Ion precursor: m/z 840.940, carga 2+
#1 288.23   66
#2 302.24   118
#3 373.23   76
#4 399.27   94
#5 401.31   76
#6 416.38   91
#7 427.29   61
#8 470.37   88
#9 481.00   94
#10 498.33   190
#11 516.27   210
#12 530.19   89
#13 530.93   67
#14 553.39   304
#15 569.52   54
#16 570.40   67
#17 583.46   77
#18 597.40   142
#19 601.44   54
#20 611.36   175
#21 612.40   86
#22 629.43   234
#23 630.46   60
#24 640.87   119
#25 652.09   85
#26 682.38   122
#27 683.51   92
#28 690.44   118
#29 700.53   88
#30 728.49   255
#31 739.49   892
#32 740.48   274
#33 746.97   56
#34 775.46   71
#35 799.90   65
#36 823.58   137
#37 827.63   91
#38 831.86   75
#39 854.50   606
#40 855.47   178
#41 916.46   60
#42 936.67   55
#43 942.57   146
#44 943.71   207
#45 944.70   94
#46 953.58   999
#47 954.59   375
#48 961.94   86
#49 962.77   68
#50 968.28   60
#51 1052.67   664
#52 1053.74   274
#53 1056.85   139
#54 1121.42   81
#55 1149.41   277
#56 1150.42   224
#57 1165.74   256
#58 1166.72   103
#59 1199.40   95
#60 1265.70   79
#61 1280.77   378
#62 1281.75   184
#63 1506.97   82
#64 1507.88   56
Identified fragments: y2 +LR = 288.23, y3 +Q = 416.38, y4 +H = 553.39, y5 +E = 682.38, y6 +G = 739.49, y7 +D = 854.50, y8 +V = 953.58, y9 +V = 1052.67, y10 +L = 1165.74, y10²⁺ = 583.46, y11 +D = 1280.77, y11²⁺ = 640.87, y12²⁺ +V = 690.44, y13²⁺ +L = 746.97, y14²⁺ +G = 775.46, b3 +MGL = 302.24, b4 +V = 401.31, b5 +D = 516.27, b6 +L = 629.43, b7 +V = 728.49, b8 +V = 827.63, b9 +D = 942.57, b12 +GEH = 1265.70, b14 +QL = 1506.97, y3-NH3 = 399.27, y8-NH3 = 936.67, b5-H2O = 498.33, b6-H2O = 611.36, a4 = 373.23, a6 = 601.44, a7 = 700.53, b6-H2O+i = 612.40, b6+i = 630.46, y6+i = 740.48, y7+i = 855.47, y8+i = 954.59, y9+i = 1053.74, y10+i = 1166.72, y11+i = 1281.75, b14+i = 1507.88
Assignment: MGLVDLVVDGEHQLR 99%
Chemical formula: C72H121N21O23S | Backbone bonds with an ion: 14 of 14 | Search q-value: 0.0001 | From protein: Enoyl-CoA delta isomerase 1, mitochondrial (Tb04.3M17.150, Q584L4) | Location: 313-327 | Organism: Trypanosoma brucei

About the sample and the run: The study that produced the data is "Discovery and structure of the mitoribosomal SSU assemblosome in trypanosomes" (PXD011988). The sample derives from Trypanosoma brucei brucei TREU927. Experimental condition: strain: TREU927; material: affinity-purified mitoribosomal small subunit assembly intermediate. The proteins underwent trypsin digestion. Instrument of acquisition: LTQ Orbitrap Elite. Fragments were measured at unit resolution, so match them within 0.5 m/z.